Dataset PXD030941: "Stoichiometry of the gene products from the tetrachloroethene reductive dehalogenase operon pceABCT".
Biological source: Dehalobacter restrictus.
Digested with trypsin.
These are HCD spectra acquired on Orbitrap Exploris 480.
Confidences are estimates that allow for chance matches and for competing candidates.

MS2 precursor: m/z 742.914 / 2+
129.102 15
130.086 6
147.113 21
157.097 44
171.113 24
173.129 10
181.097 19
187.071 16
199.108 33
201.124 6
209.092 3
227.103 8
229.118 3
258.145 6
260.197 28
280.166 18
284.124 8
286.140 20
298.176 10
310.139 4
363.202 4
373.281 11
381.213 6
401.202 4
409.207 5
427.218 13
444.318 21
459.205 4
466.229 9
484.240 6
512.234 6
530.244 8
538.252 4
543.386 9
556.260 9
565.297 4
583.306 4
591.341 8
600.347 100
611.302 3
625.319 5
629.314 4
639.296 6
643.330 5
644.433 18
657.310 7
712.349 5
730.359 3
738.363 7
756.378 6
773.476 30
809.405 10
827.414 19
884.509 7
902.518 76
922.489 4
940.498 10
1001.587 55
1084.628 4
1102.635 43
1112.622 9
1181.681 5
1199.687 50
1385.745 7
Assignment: VGEPTVEETVAILK
Probability correct: 0.99
Mods: none | Molecular formula: C66H113N15O23 | Calculated monoisotopic mass: 1483.8134 Da | Cleavages seen: 13 of 13 | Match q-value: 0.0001 | Protein: AAA domain-containing protein (GQ588_02575, A0A857DFM6) | Residues: 346-359 | Organism: Dehalobacter restrictus | Measured neutral mass: 1483.813 Da
Peak identities:
- y1, 147.113
- y2, 260.197
- y3, 373.281
- y4, 444.318
- y5, 543.386
- y6, 644.433
- y7, 773.476
- y8, 902.518
- y9, 1001.587
- y10, 1102.635
- y11, 1199.687
- y11(2+), 600.347
- y13, 1385.745
- b2, 157.097
- b3, 286.140
- b5, 484.240
- b6, 583.306
- b7, 712.349
- y1-17, 130.086
- y8-18, 884.509
- y10-18, 1084.628
- y11-18, 1181.681
- y11-18(2+), 591.341
- b5-18, 466.229
- b6-18, 565.297
- a2, 129.102
- a3, 258.145
- internal-VA, 171.113
- internal-TV-28, 173.129
- internal-PT-18, 181.097
- internal-GE, 187.071
- internal-PT, 199.108
- internal-TV, 201.124
- internal-EP-18, 209.092
- internal-EP, 227.103
- internal-VE, 229.118
- internal-PTV-18, 280.166
- internal-GEP, 284.124
- internal-PTV, 298.176
- internal-ETVA, 401.202
- internal-EPTV, 427.218
- internal-TVEE, 459.205
- internal-PTVEE, 556.260
- internal-PTVEET, 657.310